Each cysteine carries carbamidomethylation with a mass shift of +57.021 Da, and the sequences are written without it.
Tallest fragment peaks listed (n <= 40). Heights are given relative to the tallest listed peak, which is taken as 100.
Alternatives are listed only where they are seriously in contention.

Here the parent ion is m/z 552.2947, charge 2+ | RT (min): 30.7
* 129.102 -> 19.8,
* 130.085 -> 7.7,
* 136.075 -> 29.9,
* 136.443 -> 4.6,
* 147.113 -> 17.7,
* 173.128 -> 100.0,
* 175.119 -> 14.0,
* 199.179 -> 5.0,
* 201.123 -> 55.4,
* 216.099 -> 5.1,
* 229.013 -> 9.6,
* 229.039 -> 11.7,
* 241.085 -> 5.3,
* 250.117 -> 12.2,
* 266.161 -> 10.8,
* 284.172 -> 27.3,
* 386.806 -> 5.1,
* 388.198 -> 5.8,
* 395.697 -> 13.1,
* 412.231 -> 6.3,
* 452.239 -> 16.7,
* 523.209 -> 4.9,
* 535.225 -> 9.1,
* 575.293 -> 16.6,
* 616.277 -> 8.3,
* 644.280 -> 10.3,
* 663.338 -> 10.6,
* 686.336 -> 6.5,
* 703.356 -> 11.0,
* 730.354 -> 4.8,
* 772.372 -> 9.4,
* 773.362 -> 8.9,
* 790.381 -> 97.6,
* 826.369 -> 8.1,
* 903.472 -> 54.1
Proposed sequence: SLISQYQHK
Estimated confidence: 99%
Modified residues: none
Calculated monoisotopic mass: 1102.5771 Da
Bond coverage: 7 of 8
Measured neutral mass: 1102.575 Da
What each peak is:
129.102  y1-H2O
130.085  y1-NH3
136.075  Y immonium
147.113  y1
173.128  a2
201.123  b2
216.099  int SQ
266.161  y2-H2O
284.172  y2
395.697  y6++
412.231  y3
452.239  y7++
575.293  y4
686.336  y5-NH3
703.356  y5
772.372  y6-H2O
773.362  y6-NH3
790.381  y6
903.472  y7

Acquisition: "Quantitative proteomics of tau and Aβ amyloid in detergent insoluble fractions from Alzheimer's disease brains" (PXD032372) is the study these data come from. The sample derives from Homo sapiens. 1% sarkosyl extraction of frontal cortex, 100,000g pellet, trypsin or Lys-N digestion, stable isotope labelled standards, label-free LC-MS/MS on Orbitrap. The sample: material: frontal cortex; clinical group: Alzheimer's disease. Protease for the digest: trypsin. The spectra come from Orbitrap Eclipse, and fragmentation was by HCD.